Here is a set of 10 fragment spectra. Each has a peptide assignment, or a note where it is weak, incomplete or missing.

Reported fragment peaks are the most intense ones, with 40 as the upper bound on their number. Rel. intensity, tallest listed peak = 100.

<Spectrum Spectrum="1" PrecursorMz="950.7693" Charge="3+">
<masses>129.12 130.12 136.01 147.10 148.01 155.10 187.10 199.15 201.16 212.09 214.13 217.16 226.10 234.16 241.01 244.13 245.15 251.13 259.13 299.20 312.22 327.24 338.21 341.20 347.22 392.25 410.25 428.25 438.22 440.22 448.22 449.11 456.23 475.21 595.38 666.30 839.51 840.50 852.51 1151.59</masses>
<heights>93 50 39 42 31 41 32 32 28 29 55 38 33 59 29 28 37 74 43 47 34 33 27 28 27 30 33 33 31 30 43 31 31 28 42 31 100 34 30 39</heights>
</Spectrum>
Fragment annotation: no assignments
Proposed peptide: unassigned

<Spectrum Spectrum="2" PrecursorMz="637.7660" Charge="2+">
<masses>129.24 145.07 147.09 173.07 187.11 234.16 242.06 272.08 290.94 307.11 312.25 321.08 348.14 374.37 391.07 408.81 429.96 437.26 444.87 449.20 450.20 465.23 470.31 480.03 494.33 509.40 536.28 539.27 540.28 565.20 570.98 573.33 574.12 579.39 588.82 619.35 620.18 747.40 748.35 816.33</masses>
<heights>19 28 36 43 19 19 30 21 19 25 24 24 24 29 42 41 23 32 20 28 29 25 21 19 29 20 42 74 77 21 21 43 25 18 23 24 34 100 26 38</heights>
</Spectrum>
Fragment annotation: [(145.07, "a2"), (147.09, "y1"), (173.07, "b2"), (234.16, "y2"), (242.06, "b3-H2O"), (321.08, "y3"), (374.37, "y7 2+"), (408.81, "y8-H3PO4 2+"), (449.20, "y4"), (536.28, "y5"), (588.82, "precursor-H3PO4 2+"), (747.40, "y7"), (748.35, "y7 M+1"), (816.33, "y8-H3PO4")]
Proposed peptide: ATSTS[Phospho]PNSQSSK, 85% or ATS[Phospho]TSPNSQSSK, 10%
The peaks do not settle the modification site.
Mods: phosphorylation on S5; Intensity explained: 40%

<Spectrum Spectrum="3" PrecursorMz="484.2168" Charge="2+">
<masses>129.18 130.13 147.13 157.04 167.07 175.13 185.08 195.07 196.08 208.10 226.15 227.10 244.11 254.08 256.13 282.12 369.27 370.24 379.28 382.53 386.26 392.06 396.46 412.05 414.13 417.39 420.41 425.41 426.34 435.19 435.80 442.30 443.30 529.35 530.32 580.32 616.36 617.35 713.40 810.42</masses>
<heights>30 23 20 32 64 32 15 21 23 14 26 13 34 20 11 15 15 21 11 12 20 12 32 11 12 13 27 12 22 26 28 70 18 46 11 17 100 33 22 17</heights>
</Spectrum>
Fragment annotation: [(157.04, "b2-H3PO4"), (175.13, "y1"), (254.08, "b3-H3PO4"), (256.13, "y2-H2O or y5-H2O 2+"), (435.19, "precursor-H3PO4 2+"), (442.30, "y4"), (443.30, "y4 M+1"), (529.35, "y5"), (530.32, "y5 M+1"), (616.36, "y6"), (617.35, "y6 M+1"), (713.40, "y7")]
Proposed peptide: SS[Phospho]PSSPAVR, 85% or S[Phospho]SPSSPAVR, 10%
The peaks do not settle the modification site.
Mods: phosphorylation on S2; Intensity explained: 42%

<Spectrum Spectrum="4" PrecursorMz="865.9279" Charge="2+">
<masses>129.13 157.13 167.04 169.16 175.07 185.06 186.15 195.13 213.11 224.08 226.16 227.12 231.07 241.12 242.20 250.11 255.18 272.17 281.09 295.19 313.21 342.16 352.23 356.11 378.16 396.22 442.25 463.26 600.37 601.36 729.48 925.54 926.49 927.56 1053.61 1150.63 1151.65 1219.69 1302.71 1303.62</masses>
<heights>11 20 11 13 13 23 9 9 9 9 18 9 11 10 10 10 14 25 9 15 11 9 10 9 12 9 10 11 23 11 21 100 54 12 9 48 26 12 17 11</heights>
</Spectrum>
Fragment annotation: [(157.13, "a2 or y1-H2O"), (167.04, "b2-H2O"), (175.07, "y1"), (185.06, "b2"), (255.18, "y2-NH3"), (272.17, "y2"), (295.19, "b3-H2O"), (313.21, "b3"), (396.22, "b4-H2O"), (442.25, "y4"), (463.26, "y9 2+"), (600.37, "y6"), (601.36, "y6 M+1"), (729.48, "y7"), (925.54, "y9"), (926.49, "y9 M+1"), (1053.61, "y10"), (1150.63, "y11"), (1151.65, "y11 M+1"), (1219.69, "y12-H3PO4")]
Proposed peptide: ALQTS[Phospho]PQPVEGTGLPR, 85% or ALQT[Phospho]SPQPVEGTGLPR, 10%
The peaks do not settle the modification site.
Mods: phosphorylation on S5; Intensity explained: 68%

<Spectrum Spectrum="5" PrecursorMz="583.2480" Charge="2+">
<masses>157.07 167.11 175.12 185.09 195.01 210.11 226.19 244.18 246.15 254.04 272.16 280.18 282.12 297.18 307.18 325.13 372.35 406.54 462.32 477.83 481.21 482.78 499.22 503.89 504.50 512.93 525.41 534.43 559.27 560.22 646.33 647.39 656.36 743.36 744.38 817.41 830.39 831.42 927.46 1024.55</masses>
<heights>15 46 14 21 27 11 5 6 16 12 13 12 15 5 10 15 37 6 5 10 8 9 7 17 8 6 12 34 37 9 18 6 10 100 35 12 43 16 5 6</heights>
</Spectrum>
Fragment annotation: [(157.07, "y1-H2O"), (175.12, "y1"), (246.15, "y2"), (280.18, "y5 2+"), (325.13, "b4-H3PO4"), (372.35, "y7 2+"), (462.32, "y4"), (499.22, "y10-H3PO4 2+"), (534.43, "precursor-H3PO4 2+"), (559.27, "y5"), (560.22, "y5 M+1"), (646.33, "y6"), (647.39, "y6 M+1"), (743.36, "y7"), (744.38, "y7 M+1"), (830.39, "y8"), (831.42, "y8 M+1"), (927.46, "y9")]
Proposed peptide: AS[Phospho]PSPSPSEAR, 95%
Mods: phosphorylation on S2; Intensity explained: 61%

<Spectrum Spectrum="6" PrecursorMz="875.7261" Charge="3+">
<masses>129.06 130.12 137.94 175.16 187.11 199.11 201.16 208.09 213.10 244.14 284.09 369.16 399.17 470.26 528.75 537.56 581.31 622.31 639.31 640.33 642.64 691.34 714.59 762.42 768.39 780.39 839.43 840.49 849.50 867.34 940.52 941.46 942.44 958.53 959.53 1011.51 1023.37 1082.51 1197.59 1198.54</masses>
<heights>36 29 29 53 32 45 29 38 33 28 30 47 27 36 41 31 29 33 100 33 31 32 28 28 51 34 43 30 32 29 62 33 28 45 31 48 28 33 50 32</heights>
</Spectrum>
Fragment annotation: [(175.16, "y1"), (213.10, "b2-H2O"), (284.09, "b3-H2O"), (581.31, "b6"), (639.31, "y5"), (640.33, "y5 M+1"), (691.34, "b7-H2O"), (714.59, "b14 2+"), (762.42, "b8-H2O"), (768.39, "y6"), (780.39, "b8"), (839.43, "y7"), (840.49, "y7 M+1"), (867.34, "b9"), (940.52, "y8"), (941.46, "y8 M+1"), (1011.51, "y9"), (1023.37, "b11-H3PO4 or y19 2+"), (1082.51, "y10"), (1197.59, "y11"), (1198.54, "y11 M+1")]
Proposed peptide: ETAAAHQASSS[Phospho]PPIDAATAEPYGFR, 75% or ETAAAHQASS[Phospho]SPPIDAATAEPYGFR, 20%
The peaks do not settle the modification site.

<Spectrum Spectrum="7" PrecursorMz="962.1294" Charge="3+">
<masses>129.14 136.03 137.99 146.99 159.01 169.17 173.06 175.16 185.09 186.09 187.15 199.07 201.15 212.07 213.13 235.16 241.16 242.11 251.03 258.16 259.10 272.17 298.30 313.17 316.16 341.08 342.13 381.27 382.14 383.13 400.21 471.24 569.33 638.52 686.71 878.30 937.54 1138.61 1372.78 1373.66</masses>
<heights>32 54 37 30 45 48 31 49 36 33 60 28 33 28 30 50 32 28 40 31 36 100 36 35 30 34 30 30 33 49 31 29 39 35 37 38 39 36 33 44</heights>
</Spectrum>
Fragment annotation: no assignments
Proposed peptide: unknown

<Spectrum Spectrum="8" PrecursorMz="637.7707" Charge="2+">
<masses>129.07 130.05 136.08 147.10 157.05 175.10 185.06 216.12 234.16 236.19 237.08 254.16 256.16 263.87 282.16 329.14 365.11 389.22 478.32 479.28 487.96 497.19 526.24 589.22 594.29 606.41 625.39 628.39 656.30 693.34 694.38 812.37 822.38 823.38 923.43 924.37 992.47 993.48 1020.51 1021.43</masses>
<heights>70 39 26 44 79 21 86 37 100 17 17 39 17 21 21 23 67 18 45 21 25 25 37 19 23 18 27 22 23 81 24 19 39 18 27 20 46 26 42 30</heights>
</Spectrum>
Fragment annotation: [(129.07, "y1-H2O"), (147.10, "y1"), (157.05, "a2"), (185.06, "b2"), (216.12, "y2-H2O"), (234.16, "y2"), (254.16, "b3-H3PO4"), (365.11, "y3"), (478.32, "y4"), (594.29, "y10 2+"), (606.41, "y5"), (693.34, "y6"), (694.38, "y6 M+1"), (812.37, "b8-H3PO4"), (822.38, "y7"), (823.38, "y7 M+1"), (923.43, "y8"), (924.37, "y8 M+1"), (992.47, "y9-H3PO4"), (993.48, "y9-H3PO4 M+1")]
Proposed peptide: SPS[Phospho]TESQLMSK, 90%
Mods: phosphorylation on S3; Intensity explained: 65%

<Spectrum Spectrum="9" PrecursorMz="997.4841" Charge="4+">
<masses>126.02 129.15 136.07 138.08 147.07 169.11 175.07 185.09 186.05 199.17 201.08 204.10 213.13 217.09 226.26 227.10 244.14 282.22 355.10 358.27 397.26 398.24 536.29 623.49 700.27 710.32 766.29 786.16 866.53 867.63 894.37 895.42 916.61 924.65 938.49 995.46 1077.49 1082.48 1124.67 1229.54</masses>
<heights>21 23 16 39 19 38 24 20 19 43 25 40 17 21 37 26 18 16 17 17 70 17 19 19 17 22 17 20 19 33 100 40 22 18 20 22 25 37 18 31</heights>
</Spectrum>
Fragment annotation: no assignments
Proposed peptide: none found

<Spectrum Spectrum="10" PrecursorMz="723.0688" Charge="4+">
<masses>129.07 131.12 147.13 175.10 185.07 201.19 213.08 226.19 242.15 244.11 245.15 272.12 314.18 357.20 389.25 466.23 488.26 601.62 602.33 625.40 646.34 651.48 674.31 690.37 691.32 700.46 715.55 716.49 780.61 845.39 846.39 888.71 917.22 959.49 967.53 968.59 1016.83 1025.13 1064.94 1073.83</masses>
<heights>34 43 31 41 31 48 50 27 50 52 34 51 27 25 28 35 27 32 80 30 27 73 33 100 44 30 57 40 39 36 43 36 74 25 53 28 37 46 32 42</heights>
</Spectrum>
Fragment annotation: [(175.10, "y1"), (242.15, "b2"), (272.12, "y2"), (357.20, "b3"), (625.40, "y16 3+"), (646.34, "b6"), (690.37, "y6"), (691.32, "y6 M+1"), (700.46, "y12 2+"), (845.39, "y23 3+ or y15-H3PO4 2+"), (959.49, "b9"), (1016.83, "b19 2+ or y18 2+"), (1025.13, "y19-H3PO4 2+")]
Proposed peptide: LQDSSDPDTGSEEEVSSRLS[Phospho]PPHSPR, 35% or LQDSSDPDTGSEEEVS[Phospho]SRLSPPHSPR, 35% or LQDSSDPDTGSEEEVSS[Phospho]RLSPPHSPR, 25%
The peaks do not settle the modification site.

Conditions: Taxon: Mus musculus. Note that the instrument was Orbitrap Fusion Lumos. Fragment masses are of low resolution, good to about 0.5 m/z.